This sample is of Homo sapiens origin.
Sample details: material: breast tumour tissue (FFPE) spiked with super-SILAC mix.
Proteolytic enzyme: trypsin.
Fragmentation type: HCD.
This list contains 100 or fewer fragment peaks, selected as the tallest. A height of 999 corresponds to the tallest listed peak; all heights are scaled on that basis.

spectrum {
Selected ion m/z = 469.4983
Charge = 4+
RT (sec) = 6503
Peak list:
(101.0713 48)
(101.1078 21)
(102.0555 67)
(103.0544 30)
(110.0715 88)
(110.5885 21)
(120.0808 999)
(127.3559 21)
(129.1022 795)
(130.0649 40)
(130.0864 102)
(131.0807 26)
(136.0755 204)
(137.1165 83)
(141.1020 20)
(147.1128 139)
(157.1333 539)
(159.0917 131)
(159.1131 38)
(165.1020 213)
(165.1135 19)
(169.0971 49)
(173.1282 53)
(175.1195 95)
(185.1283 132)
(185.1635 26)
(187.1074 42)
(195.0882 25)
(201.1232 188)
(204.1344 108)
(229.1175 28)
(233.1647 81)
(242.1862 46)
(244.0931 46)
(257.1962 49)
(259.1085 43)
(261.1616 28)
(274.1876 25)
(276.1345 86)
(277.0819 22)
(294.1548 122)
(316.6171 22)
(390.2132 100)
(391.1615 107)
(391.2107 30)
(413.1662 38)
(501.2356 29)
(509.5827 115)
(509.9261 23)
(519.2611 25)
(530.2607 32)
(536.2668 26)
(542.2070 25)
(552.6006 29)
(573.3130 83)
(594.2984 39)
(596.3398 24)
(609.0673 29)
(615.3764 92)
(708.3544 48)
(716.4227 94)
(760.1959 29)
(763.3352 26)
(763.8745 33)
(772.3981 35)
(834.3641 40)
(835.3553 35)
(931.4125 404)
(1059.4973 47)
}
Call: ALFQDIKKPAEDEWGK (99%)
Formula: C86H131N21O26; Monoisotopic mass: 1873.9574 Da; Matched intensity: 72%; Source protein: Ferritin light chain (FTL, P02792); Protein positions: 77-92; Taxon: Homo sapiens; Residues whose order the peaks leave open: A1-L2, D5-I6, E11-D12
Assigned peaks: Q immonium (101.0713), K immonium (101.1078), E immonium (102.0555), F immonium (120.0808), y1-H2O (129.1022), y1-NH3 (130.0864), internal PA-CO (141.1020), y1 (147.1128), a2 (157.1333), W immonium (159.0917), internal PA (169.0971), b2 (185.1283), y2-NH3 (187.1074), internal DI-CO (201.1232), y2 (204.1344), internal DI (229.1175), internal LF-CO (233.1647), internal IK (242.1862), internal QD (244.0931), internal KK (257.1962), internal LF (261.1616), internal FQ (276.1345), y3 (390.2132), internal FQD (391.1615), internal PAED (413.1662), y4 (519.2611), y9^2+ (530.2607), internal PAEDE (542.2070), y10^2+ (594.2984), y12^2+ (708.3544), y6 (763.3352), y13-NH3^2+ (763.8745), y13^2+ (772.3981), y7 (834.3641), y8 (931.4125), y9 (1059.4973)